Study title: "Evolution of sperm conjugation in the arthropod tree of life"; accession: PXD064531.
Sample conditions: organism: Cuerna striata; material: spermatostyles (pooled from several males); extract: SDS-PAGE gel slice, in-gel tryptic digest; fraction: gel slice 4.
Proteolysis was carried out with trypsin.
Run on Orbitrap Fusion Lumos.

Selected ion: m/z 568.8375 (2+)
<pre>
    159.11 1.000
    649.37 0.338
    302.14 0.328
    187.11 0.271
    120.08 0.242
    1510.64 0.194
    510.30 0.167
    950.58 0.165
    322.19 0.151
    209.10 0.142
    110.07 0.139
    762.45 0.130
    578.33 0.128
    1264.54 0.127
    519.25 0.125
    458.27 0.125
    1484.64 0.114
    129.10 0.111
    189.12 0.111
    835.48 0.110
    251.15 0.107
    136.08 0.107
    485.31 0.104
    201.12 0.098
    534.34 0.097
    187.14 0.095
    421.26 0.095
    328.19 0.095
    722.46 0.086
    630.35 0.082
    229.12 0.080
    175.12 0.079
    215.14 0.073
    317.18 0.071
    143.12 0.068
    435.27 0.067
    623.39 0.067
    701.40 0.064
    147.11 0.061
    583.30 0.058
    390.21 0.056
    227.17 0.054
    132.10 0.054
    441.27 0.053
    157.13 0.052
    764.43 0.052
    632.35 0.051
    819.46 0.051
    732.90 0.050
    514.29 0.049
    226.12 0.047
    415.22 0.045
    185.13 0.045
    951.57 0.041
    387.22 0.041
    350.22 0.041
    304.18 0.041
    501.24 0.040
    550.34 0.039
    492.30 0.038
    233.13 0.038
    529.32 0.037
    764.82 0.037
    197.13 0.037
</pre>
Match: SVDLVIHALGI
How sure: 75%
Competing matches: SVDLVIHALGL [25%]
The I/L forms fit the peaks equally well.
Precursor neutral mass: 1135.660 Da
Matched peaks under the best match: 110.07 Imm-H; 132.10 y1; 159.11 a2; 187.11 b2; 189.12 y2; 302.14 b3; 322.19 IHA internal; 328.19 VDL internal; 350.22 VIH internal; 387.22 a4; 415.22 b4; 421.26 VIHA internal; 435.27 IHAL internal; 441.27 DLVI internal; 510.30 y5; 514.29 b5; 623.39 y6; 722.46 y7; 764.43 b7; 835.48 b8; 950.58 y9